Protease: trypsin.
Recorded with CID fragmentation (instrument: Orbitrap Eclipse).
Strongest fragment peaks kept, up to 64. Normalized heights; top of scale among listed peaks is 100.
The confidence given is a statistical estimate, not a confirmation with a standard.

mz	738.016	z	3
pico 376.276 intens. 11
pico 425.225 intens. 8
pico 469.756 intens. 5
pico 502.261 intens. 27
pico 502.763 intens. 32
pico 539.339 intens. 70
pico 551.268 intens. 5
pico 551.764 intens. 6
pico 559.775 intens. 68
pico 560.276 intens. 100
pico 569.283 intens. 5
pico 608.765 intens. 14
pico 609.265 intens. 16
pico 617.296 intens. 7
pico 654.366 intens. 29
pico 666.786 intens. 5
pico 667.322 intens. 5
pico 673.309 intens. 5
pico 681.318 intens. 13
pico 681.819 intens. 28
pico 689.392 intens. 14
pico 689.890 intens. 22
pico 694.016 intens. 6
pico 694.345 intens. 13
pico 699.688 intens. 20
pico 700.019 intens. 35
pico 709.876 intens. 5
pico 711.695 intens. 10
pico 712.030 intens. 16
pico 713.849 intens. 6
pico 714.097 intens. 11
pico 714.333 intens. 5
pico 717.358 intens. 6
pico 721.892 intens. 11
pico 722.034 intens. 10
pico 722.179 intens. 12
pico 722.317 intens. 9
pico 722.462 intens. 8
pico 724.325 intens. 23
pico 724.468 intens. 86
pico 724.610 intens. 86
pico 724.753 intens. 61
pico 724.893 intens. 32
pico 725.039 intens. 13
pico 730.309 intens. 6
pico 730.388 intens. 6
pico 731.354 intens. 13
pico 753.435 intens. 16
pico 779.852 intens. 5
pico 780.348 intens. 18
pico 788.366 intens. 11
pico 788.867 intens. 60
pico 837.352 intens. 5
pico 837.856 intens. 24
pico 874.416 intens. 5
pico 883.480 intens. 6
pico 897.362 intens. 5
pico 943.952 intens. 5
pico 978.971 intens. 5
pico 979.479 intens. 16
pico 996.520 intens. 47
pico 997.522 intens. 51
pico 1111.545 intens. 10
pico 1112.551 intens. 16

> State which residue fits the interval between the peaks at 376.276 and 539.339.
The two peaks differ by 163.063; this matches tyrosine (Y), residue mass 163.063.

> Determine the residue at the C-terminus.
That is lysine (K).

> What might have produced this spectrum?
  [TMT6plex]-YGRNEAT[Phospho]DNEVDYK[TMT6plex]	confident, 99%

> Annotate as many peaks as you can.
y1	376.276
y2	539.339
y3	654.366
y4	753.435
y6	996.520
y7	1111.545
b5 2+	425.225
b8 2+	608.765
b10 2+	730.309
b12 2+	837.352
b7-H3PO4 2+	502.261
b8-H3PO4 2+	559.775
b10-H3PO4 2+	681.318
b12-H3PO4 2+	788.366
b7-H3PO4 2+ isotope	502.763
b8 2+ isotope	609.265
y6 isotope	997.522

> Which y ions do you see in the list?
y1, y2, y3, y4, y6 and y7.

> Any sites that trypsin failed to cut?
Missed after R3; count 1.

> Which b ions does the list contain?
b5, b8, b10 and b12.